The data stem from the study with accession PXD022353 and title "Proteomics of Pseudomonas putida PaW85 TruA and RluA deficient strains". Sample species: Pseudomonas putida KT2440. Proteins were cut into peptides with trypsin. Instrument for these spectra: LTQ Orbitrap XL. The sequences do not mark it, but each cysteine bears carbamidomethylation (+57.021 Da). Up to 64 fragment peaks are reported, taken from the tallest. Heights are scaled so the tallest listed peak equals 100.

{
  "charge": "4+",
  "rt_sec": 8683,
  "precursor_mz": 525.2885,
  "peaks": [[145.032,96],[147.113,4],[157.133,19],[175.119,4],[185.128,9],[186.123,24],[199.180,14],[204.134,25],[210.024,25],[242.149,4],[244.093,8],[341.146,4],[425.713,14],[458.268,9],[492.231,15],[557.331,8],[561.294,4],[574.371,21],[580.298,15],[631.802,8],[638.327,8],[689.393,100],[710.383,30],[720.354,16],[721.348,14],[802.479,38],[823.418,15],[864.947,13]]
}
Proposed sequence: IAGKPENIVENMIN(deam)GRITK
Match confidence: 90%
PTMs: deamidation on N14
Formula: C90H156N26O29S
Precursor error: -0.2 ppm
Share of listed intensity explained: 51%
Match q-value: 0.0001
Protein: Elongation factor Ts (tsf, Q88MH9)
Protein positions: 206-224
Observed mass: 2097.125 Da
Residues the ladder does not order: I1-A2, P5-N7, I8-M12, G15-T18
Ion assignments: 147.113 -> y1; 157.133 -> a2; 185.128 -> b2; 186.123 -> int GK; 242.149 -> b3; 244.093 -> int EN; 341.146 -> int PEN; 574.371 -> y5; 580.298 -> y10-17^2; 689.393 -> y6; 710.383 -> b7; 802.479 -> y7; 864.947 -> y15^2